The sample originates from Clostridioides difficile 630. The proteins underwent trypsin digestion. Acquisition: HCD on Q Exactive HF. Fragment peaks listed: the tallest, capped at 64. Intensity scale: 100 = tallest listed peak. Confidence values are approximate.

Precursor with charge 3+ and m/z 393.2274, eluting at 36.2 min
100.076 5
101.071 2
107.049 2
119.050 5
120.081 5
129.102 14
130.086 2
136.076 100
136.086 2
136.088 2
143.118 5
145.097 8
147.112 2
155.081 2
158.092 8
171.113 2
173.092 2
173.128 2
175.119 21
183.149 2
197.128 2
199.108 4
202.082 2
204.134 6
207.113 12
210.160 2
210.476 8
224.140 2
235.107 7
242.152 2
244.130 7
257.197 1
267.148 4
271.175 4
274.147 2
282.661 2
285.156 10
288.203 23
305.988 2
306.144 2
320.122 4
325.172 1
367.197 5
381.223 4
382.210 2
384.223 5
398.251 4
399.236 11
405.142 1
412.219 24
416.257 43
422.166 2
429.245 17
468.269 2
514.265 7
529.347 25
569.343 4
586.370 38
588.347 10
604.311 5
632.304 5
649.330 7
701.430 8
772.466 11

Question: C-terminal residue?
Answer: R, that is, arginine.

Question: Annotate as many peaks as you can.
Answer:
175.119  y1
288.203  y2
416.257  y3
529.347  y4
586.370  y5
429.245  b4
649.330  b6
325.172  b6 2+
158.092  y1-NH3
271.175  y2-NH3
398.251  y3-H2O
399.236  y3-NH3
569.343  y5-NH3
210.160  b2-H2O
412.219  b4-NH3
632.304  b6-NH3
143.118  int GL-CO
171.113  int GL
202.082  int SN
242.152  int LQ
422.166  int SNYG
101.071  Imm-Q
136.076  Imm-Y

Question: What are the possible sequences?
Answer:
1. KVSNYGLQLR (confidence 99%)
Further peaks fit a co-eluting peptide: ATAYALGDIRK (3+), giving y1 147.112, b2 173.092, b3 244.130, y5 588.347, y6 701.430, y7 772.466